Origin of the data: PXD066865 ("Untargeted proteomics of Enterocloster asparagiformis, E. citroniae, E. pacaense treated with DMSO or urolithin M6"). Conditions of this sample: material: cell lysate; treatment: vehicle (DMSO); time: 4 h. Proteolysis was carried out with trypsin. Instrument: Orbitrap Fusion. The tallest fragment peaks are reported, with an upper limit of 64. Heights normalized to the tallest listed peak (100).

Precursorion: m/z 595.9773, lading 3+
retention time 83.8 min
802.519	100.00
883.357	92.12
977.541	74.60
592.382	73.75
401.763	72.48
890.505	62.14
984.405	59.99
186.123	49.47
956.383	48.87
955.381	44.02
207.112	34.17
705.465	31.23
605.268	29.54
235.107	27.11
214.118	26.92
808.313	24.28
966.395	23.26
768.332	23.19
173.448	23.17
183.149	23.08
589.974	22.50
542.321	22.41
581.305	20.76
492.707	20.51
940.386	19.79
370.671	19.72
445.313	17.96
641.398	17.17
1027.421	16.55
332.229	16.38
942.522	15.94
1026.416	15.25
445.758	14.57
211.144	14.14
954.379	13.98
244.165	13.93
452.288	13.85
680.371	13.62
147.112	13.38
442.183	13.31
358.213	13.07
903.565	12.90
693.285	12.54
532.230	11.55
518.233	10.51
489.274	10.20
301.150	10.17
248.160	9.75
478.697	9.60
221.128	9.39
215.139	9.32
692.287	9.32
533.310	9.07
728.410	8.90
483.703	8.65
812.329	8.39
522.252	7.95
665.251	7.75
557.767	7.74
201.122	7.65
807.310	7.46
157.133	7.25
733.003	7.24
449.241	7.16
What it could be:
1. AFRDDYDTPIFIGKK | 99%
Modified residues: none
Molecular formula: C83H124N20O24
Calculated mass: 1784.9097 Da
Mass error: +0.2 ppm
Intensity explained: 50%
Bonds covered: 9 of 14
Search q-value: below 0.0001
Species: [Clostridium] asparagiforme
Observed mass: 1784.910 Da
Stretches of unproven order: A1-D5, G13-K14
Peak identities:
ion	m/z
y7	802.52
b7	883.36
y5	592.38
y7(2+)	401.76
b8	984.41
GK internal	186.12
y6	705.47
b5	605.27
b8-H2O	966.40
b6	768.33
PI-CO internal	183.15
prec-H2O(3+)	589.97
b8(2+)	492.71
y4	445.31
y3	332.23
PI internal	211.14
y8(2+)	452.29
y1	147.11
b7(2+)	442.18
PIF internal	358.21
y8	903.57
b9-H2O(2+)	532.23
b8-H2O(2+)	483.70